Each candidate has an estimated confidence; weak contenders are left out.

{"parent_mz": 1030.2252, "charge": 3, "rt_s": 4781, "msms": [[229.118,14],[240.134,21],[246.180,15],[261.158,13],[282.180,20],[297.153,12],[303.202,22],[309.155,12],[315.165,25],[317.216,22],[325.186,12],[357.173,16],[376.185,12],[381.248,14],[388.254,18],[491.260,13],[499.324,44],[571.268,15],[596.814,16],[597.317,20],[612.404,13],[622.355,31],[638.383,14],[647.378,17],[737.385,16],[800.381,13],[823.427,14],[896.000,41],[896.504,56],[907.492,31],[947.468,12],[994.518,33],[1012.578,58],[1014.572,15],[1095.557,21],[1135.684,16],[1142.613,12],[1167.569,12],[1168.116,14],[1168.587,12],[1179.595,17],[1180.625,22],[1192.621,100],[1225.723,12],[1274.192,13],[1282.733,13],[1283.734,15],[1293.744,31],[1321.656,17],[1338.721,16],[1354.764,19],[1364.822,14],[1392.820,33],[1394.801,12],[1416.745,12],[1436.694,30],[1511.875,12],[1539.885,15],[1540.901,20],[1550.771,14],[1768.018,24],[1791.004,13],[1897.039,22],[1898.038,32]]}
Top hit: ASVGVELVTRPALVFLDEPTSGLDSFAAVK
Chance of being right: 99%
Not ruled out: none found
Error: +1.5 ppm
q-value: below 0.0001
Observed mass: 3087.654 Da
Order not shown by the fragments: A1-G4, V5-R10, P11-L13, G22-L23, S25-F26, V29-K30
Peak annotations: 246.18: y2 +VK; 317.22: y3 +A; 388.25: y4 +A; 622.36: y6 +SF; 737.39: y7 +D; 907.49: y9 +GL; 994.52: y10 +S; 1095.56: y11 +T; 1192.62: y12 +P; 596.81: y12^2; 1321.66: y13 +E; 1436.69: y14 +D; 315.17: b4; 1012.58: b10; 1293.74: b13 +PAL; 647.38: b13^2; 1392.82: b14 +V; 1539.89: b15 +F; 1768.02: b17 +LD; 1897.04: b18 +E; 240.13: b3-18; 297.15: b4-18; 638.38: b13-18^2; 1168.12: b23-17^2; 1364.82: a14; 229.12: int VE; 261.16: int FL; 282.18: int PAL; 376.19: int FLD; 381.25: int PALV; 571.27: int PTSGLD; 597.32: y12^2 iso1; 1540.90: b15 iso1; 1898.04: b18 iso1

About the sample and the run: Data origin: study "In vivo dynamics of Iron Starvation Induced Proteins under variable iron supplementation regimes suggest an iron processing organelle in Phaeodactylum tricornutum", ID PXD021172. The sample was prepared from Phaeodactylum tricornutum. The sample: material: cells. Proteins were cut into peptides with trypsin. Data were collected on Q Exactive Plus.